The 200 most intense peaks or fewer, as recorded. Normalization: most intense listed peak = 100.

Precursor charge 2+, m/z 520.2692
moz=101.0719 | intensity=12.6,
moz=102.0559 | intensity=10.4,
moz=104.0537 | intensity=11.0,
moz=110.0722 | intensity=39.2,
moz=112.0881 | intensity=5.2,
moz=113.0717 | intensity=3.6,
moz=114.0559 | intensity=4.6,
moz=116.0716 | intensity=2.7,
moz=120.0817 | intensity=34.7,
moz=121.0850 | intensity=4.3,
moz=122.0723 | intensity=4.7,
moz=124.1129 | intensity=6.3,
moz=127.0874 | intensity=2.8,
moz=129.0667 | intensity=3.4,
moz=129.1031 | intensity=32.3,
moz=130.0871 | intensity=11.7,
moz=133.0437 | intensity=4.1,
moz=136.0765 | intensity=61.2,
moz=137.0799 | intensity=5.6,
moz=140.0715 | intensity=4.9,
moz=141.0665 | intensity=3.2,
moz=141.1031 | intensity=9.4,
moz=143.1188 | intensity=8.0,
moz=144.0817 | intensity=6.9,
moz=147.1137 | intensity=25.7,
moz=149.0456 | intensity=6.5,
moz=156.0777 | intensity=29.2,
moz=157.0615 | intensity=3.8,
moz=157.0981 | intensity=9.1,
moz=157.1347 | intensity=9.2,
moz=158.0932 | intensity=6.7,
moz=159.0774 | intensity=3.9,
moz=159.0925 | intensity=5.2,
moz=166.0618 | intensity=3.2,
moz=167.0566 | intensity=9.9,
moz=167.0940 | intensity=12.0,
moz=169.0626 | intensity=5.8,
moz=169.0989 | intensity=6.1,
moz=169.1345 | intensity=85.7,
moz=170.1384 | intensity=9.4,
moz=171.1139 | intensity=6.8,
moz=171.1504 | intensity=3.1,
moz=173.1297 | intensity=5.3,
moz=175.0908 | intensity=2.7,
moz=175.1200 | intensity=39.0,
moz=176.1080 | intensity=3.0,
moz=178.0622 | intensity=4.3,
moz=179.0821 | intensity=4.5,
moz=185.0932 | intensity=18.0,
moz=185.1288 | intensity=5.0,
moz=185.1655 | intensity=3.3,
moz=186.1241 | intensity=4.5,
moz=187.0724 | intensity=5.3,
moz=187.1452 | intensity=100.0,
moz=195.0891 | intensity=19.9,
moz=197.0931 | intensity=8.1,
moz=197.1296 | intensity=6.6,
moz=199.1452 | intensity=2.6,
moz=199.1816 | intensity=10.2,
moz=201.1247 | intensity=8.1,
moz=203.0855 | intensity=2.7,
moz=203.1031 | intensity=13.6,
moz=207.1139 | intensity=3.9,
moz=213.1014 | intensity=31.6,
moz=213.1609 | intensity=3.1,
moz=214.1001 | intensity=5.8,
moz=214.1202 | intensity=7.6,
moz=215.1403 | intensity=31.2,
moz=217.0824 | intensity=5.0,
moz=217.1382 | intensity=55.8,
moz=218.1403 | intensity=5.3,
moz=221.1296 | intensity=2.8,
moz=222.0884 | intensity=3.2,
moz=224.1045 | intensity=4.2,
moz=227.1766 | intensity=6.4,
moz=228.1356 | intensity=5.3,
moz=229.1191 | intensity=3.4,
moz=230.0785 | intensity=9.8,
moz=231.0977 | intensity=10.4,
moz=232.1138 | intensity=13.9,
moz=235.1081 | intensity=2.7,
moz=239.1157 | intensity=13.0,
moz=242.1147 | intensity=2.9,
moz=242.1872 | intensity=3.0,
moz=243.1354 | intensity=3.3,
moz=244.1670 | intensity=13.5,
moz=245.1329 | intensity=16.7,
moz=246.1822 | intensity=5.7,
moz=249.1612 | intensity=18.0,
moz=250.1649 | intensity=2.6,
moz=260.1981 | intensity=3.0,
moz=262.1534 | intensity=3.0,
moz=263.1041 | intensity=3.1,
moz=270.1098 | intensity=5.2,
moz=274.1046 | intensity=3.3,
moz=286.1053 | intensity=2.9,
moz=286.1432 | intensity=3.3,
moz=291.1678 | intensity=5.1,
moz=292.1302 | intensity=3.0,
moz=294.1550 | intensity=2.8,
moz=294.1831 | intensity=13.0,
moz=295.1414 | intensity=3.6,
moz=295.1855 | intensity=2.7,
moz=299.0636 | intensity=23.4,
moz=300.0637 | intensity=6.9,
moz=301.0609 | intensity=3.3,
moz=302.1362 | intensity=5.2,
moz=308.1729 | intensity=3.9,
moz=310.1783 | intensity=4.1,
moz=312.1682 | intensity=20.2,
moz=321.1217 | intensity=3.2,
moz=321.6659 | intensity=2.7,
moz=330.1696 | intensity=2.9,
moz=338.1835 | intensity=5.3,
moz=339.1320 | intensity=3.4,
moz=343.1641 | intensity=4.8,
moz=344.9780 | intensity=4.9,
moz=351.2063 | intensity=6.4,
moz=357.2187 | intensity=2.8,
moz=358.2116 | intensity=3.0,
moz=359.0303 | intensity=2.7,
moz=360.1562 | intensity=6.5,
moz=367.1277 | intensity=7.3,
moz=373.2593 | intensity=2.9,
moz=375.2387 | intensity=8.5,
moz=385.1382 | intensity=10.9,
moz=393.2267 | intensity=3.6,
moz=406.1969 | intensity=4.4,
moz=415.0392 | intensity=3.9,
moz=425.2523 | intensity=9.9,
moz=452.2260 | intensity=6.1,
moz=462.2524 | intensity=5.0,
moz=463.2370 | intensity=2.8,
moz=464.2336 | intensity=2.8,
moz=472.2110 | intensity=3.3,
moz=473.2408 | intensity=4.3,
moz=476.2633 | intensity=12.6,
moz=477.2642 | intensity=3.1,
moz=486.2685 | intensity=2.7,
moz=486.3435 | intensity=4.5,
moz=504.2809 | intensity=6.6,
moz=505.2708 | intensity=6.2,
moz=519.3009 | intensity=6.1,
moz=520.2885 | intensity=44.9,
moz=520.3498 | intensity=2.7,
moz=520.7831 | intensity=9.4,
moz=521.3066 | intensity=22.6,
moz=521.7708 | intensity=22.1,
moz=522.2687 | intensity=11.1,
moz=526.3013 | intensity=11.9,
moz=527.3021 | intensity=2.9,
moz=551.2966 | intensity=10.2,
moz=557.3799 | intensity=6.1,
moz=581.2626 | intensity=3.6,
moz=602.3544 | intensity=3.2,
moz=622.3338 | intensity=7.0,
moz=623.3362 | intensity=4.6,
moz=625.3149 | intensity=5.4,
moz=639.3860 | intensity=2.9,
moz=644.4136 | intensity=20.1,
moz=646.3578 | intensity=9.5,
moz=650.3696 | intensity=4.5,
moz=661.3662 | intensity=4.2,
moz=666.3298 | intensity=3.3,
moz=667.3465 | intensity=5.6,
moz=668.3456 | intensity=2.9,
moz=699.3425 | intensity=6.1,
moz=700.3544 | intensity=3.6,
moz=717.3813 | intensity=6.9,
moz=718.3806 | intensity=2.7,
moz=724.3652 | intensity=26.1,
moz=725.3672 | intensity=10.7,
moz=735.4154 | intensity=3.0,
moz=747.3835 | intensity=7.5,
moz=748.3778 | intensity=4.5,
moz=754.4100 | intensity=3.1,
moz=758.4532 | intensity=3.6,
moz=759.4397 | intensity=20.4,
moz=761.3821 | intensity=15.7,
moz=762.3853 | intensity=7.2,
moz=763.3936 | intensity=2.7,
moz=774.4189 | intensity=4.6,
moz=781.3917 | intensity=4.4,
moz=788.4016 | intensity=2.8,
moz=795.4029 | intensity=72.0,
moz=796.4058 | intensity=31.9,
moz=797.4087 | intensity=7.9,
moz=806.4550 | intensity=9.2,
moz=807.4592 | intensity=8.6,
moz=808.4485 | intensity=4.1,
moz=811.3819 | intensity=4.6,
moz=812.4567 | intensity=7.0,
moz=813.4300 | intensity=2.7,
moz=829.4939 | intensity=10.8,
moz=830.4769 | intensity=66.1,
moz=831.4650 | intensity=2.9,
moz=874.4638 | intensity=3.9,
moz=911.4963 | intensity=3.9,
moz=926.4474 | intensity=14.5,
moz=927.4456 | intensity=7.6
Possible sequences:
1. LMAGYELSR 99%
Elemental formula: C45H74N12O14S
Monoisotopic mass: 1038.5168 Da
Bond coverage: 8 of 8
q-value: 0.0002
Source protein: Mrs7p (MRS7, A0A1D8PCG9)
Organism: Candida albicans
Fragment matches: 102.0559 = immonium E, 104.0537 = immonium M, 112.0881 = immonium R-NH3, 136.0765 = immonium Y, 137.0799 = immonium Y isotope, 158.0932 = y1-NH3, 175.1200 = y1, 217.1382 = a2, 218.1403 = a2 isotope, 245.1329 = b2, 262.1534 = y2, 292.1302 = internal-AGY, 330.1696 = internal-ELS, 358.2116 = y3-NH3, 375.2387 = y3, 406.1969 = internal-YEL, 486.2685 = y4-H2O, 504.2809 = y4, 667.3465 = y5, 668.3456 = y5 isotope, 724.3652 = y6, 725.3672 = y6 isotope, 795.4029 = y7, 796.4058 = y7 isotope, 797.4087 = y7 2nd isotope, 926.4474 = y8, 927.4456 = y8 isotope

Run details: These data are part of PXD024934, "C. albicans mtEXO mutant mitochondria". In terms of species, the sample is from Candida albicans. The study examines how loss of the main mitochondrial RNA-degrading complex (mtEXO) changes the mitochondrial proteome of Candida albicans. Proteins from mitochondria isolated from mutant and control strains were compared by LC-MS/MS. Recorded for this sample: material: isolated mitochondria; extract: FASP trypsin digest. The proteins had been digested by trypsin. The mass spectrometer used was LTQ Orbitrap Elite, with HCD as the fragmentation method.